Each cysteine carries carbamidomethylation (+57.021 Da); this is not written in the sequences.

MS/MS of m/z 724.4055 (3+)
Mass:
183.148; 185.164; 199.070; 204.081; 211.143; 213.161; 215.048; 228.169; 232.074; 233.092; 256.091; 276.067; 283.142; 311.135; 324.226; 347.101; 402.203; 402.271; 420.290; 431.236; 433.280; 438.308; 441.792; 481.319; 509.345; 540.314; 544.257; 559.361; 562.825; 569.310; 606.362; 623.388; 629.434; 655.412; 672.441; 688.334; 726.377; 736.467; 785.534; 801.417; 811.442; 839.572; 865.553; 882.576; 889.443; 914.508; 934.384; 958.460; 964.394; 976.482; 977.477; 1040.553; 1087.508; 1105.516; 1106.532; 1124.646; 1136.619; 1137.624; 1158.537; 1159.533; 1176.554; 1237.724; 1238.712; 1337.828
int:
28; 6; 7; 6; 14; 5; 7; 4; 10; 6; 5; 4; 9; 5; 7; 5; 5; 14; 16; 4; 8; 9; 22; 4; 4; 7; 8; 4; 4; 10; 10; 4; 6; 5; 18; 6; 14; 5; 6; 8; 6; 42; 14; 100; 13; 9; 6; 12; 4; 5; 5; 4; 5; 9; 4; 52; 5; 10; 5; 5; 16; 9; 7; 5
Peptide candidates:
1. VLAQQGEYSEAIPILR[Deamidated]AALK: 90%
Calculated mass: 2170.1998 Da
Precursor error: -2.3 ppm
Matched intensity: 52%
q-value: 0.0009
From protein: Peptidyl-prolyl cis-trans isomerase FKBP8 (FKBP8, Q14318)
Protein positions: 315-334
Observed mass: 2170.195 Da
Fragment assignments:
183.148,internal IP-CO
185.164,a2
211.143,internal IP
213.161,b2
324.226,internal IPI
402.271,y4
433.280,y8-NH3²⁺
441.792,y8²⁺
540.314,b5
559.361,y5
623.388,internal PILR[Deamidated]AA
655.412,y6-NH3
672.441,y6
726.377,b7
785.534,y7
865.553,y8-NH3
882.576,y8
889.443,b8
958.460,b9-H2O
976.482,b9
977.477,b9 M+1
1087.508,b10-H2O
1105.516,b10
1158.537,b11-H2O
1159.533,b11-NH3
1176.554,b11

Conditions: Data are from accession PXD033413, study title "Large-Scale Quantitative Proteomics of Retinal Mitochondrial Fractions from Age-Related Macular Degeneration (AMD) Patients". Sample: Homo sapiens. Recorded for this sample: material: retinal pigment epithelium, organelle-enriched fraction; clinical group: early AMD (Minnesota Grading System stage 2). The protein sample was treated with trypsin for digestion. The mass spectrometer was Orbitrap Fusion Lumos.